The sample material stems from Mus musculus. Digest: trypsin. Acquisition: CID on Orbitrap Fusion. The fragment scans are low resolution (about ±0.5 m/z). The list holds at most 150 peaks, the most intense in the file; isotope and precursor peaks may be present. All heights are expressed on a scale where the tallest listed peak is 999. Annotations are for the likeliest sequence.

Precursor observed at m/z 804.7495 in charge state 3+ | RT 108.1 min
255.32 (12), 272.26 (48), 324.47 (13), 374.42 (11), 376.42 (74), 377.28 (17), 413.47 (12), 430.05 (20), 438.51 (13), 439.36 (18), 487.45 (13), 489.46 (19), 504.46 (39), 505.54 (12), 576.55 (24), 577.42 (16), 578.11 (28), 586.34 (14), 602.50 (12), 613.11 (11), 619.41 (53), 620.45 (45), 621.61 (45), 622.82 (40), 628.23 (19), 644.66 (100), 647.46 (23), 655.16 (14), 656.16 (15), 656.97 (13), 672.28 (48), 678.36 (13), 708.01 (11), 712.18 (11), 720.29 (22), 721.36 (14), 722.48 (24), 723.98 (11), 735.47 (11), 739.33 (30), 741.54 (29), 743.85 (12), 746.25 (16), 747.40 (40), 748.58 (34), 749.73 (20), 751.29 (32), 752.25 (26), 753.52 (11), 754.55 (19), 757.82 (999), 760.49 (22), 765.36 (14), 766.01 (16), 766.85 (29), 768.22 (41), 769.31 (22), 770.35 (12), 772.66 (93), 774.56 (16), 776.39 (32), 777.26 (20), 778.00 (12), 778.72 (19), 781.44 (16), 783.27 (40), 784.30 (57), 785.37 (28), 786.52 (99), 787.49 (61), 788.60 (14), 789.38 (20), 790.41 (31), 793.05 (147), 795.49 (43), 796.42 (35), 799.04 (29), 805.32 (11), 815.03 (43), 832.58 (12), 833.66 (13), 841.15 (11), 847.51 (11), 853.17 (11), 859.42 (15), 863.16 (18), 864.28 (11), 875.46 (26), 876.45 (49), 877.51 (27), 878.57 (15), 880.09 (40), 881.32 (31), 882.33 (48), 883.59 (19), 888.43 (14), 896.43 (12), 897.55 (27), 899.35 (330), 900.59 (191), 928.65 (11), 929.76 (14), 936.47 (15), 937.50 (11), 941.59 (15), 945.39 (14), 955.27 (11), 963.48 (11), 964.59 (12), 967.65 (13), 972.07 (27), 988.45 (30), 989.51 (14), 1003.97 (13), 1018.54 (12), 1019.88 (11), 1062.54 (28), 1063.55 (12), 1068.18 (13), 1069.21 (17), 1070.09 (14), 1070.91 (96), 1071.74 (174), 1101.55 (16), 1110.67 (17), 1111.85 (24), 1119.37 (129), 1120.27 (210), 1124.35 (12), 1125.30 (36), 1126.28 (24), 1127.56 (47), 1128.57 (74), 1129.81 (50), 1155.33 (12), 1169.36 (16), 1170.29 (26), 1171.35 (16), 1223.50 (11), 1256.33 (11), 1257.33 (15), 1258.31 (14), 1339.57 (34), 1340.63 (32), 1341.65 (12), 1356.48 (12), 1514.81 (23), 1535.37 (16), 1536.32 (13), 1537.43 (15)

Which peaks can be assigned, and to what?
644.66	y8^2+
757.82	y10^2+
776.39	y4
777.26	y4 isotope
784.30	b7
785.37	b7 isotope
815.03	y11^2+
875.46	y5
882.33	b8-NH3
899.35	b8
972.07	y14^2+
988.45	y6
989.51	y6 isotope
1070.91	y16^2+
1119.37	b17^2+ or y17-H2O^2+
1128.57	y17^2+

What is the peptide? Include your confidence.
RDPTANEDPEWILVEK[TMT6plex]DR
Match confidence: 99%